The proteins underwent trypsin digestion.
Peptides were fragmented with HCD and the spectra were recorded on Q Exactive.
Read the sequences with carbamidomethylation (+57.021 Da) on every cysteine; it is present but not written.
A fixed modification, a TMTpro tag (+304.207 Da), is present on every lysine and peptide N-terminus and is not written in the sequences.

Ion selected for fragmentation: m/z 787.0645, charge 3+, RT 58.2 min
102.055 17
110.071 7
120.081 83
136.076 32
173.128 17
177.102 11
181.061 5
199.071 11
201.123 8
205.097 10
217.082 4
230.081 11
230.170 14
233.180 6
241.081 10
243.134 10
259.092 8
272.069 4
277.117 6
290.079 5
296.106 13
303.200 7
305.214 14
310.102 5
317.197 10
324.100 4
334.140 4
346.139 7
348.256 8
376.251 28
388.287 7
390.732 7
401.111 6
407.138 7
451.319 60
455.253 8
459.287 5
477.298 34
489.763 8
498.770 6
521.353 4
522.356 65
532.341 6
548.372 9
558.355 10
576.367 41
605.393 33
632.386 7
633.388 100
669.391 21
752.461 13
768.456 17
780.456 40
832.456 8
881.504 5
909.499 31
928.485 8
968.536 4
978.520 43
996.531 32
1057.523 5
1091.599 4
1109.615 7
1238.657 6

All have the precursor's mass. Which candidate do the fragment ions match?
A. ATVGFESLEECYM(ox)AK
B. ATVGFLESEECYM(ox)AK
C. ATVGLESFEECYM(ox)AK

A fits best. Looking at matched b and y ions, we get 13 for A, 11 for B and 10 for C.

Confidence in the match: very strong, 99%
Peak annotations: E immonium = 102.055; F immonium = 120.081; Y immonium = 136.076; internal TV-CO = 173.128; internal GF-CO = 177.102; internal ES-H2O = 199.071; internal TV = 201.123; internal GF = 205.097; internal ES = 217.082; internal EE-H2O = 241.081; internal LE = 243.134; internal EE = 259.092; internal EC-H2O = 272.069; internal FE = 277.117; internal EC = 290.079; internal CY-CO = 296.106; intact tag = 305.214; internal CY = 324.100; internal GFE = 334.140; a1+ = 348.256; b1+ = 376.251; y1+ = 451.319; b2-H2O+ = 459.287; b2+ = 477.298; y2+ = 522.356; a3+ = 548.372; b3-H2O+ = 558.355; b3+ = 576.367; a4+ = 605.393; b4+ = 633.388; y3+ = 669.391; a5+ = 752.461; y4-CH4SO+ = 768.456; b5+ = 780.456; y4+ = 832.456; a6+ = 881.504; b6+ = 909.499; y5-CH4SO+ = 928.485; a7+ = 968.536; b7-H2O+ = 978.520; b7+ = 996.531; y6-CH4SO+ = 1057.523; b8-H2O+ = 1091.599; b8+ = 1109.615; b9+ = 1238.657